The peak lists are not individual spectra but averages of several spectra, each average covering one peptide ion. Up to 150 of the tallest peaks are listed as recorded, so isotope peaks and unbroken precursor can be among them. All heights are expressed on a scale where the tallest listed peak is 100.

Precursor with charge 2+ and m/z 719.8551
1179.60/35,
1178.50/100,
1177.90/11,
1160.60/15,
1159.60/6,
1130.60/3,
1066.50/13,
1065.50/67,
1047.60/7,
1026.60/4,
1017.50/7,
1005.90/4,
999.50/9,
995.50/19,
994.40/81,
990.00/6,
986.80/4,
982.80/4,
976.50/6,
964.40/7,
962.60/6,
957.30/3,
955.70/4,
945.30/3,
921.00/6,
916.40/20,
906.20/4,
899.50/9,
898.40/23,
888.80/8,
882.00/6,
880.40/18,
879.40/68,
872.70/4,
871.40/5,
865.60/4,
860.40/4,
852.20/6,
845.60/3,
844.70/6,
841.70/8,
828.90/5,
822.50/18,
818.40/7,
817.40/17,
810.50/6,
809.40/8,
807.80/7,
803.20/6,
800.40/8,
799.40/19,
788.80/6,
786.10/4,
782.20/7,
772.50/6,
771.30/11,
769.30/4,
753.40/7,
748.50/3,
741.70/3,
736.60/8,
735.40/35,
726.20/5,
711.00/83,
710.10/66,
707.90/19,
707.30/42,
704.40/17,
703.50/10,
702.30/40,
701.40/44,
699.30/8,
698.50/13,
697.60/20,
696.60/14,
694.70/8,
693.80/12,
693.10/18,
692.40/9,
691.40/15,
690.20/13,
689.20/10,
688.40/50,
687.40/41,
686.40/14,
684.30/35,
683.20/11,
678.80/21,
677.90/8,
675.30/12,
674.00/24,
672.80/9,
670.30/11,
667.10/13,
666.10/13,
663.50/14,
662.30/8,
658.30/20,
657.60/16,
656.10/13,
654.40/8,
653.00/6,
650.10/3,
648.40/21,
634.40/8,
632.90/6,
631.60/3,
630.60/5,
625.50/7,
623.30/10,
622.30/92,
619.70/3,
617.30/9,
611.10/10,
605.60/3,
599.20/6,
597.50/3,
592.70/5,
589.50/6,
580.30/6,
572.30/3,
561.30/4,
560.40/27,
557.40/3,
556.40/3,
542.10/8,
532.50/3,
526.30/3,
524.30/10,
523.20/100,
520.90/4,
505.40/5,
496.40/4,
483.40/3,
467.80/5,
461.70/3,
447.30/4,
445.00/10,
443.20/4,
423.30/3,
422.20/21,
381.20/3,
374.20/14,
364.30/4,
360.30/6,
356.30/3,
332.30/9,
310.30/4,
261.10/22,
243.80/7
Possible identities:
#1 IM(+15.99)LADGSIVTC(+57.02)SR (prob. 99%)
Modified residues: oxidation on M2 and carbamidomethylation on C11 | Protein match: D-arabinono-1,4-lactone oxidase (alo1, Q9HDX8) | Organism: Schizosaccharomyces pombe | Residues whose order the peaks leave open: C11-R13
Annotation: 422.20 (y3), 523.20 (y4), 622.30 (y5), 735.40 (y6), 822.50 (y7), 879.40 (y8), 994.40 (y9), 1065.50 (y10), 1178.50 (y11), 663.50 (y12^2), 261.10 (b2), 374.20 (b3), 560.40 (b5), 617.30 (b6), 704.40 (b7), 817.40 (b8), 916.40 (b9), 1017.50 (b10), 976.50 (y9-H2O), 1160.60 (y11-H2O), 599.20 (b6-H2O), 686.40 (b7-H2O), 799.40 (b8-H2O), 898.40 (b9-H2O), 999.50 (b10-H2O), 1159.60 (b11-H2O), 711.00 (precursor-H2O^2), 423.30 (y3 iso1), 524.30 (y4 iso1), 561.30 (b5 iso1), 623.30 (y5 iso1), 736.60 (y6 iso1), 800.40 (b8-H2O iso1), 818.40 (b8 iso1), 880.40 (y8 iso1), 899.50 (b9-H2O iso1), 995.50 (y9 iso1), 1066.50 (y10 iso1), 1179.60 (y11 iso1)

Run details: Taxon: Schizosaccharomyces pombe. Ions fragmented via CID. MS2 resolution: low (0.5 m/z tolerance).